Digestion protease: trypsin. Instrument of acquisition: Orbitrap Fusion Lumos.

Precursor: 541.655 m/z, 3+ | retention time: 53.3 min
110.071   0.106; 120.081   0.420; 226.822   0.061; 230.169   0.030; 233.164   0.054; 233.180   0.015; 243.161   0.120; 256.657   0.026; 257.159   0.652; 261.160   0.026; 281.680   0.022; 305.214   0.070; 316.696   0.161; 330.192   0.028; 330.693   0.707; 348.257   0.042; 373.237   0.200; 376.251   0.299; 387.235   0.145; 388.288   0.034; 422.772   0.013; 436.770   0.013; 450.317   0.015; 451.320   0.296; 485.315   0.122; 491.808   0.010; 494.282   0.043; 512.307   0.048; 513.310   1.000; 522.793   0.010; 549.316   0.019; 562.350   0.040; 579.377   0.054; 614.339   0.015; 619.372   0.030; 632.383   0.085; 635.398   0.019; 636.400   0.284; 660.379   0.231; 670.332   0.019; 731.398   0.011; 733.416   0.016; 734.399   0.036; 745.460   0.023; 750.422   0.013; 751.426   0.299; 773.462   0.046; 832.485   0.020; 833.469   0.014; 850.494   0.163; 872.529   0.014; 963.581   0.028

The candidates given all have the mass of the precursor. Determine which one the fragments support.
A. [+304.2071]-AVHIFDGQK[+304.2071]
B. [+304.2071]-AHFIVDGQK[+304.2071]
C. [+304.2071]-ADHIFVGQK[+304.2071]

[+304.2071]-AHFIVDGQK[+304.2071], candidate B.

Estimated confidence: confident, 99%
Explained peaks: immonium H 110.071; immonium F 120.081; internal-FI-CO 233.164; b2 2+ 257.159; internal-FI 261.160; y2-NH3 2+ 281.680; tag ion 305.214; b3 2+ 330.693; a1 348.257; b1 376.251; b4 2+ 387.235; b5 2+ 436.770; y1 451.320; a2 485.315; b6 2+ 494.282; b2 513.310; b7 2+ 522.793; y2-NH3 562.350; y2 579.377; y3-NH3 619.372; a3 632.383; y3 636.400; b3 660.379; y4-H2O 733.416; y4-NH3 734.399; y4 751.426; b4 773.462; y5-H2O 832.485; y5-NH3 833.469; y5 850.494; b5 872.529; y6 963.581